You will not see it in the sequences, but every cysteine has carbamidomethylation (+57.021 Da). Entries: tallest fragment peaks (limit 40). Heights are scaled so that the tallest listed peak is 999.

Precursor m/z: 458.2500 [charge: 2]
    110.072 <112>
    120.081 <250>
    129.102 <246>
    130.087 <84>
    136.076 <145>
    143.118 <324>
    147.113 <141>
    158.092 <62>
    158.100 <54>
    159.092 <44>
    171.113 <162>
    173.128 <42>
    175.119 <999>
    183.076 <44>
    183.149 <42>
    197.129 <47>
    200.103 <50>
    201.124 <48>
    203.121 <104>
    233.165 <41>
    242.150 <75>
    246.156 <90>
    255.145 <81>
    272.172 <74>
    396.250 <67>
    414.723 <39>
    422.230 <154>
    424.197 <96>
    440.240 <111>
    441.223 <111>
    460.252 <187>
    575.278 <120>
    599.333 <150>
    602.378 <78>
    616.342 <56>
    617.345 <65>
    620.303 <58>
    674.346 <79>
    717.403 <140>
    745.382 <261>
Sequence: AVAVDLGN(+0.98)R
Confidence in the match: very likely, 85%
Lower-ranked matches: AVAVSSEPR (long shot, 10%)
Mods: deamidation on N8 | Formula: C38H66N12O14 | Mass error: +3.6 ppm | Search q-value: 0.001 | Order taken from the database: A1-V2, L6-N8
Peaks accounted for, taking the likeliest candidate: y1 at 175.119, a2 at 143.118, y7 at 745.382, y4 at 460.252, b2 at 171.113, y5 at 575.278, y6 at 674.346, b3 at 242.150, y1-NH3 at 158.092

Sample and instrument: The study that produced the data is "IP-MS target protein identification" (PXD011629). Sample details: material: SDS-PAGE gel band of immunoprecipitate; treatment: immunoprecipitation with monoclonal antibody; extract: antibody pull-down, in-gel digest. The sample was digested using trypsin. Fragmentation used: HCD.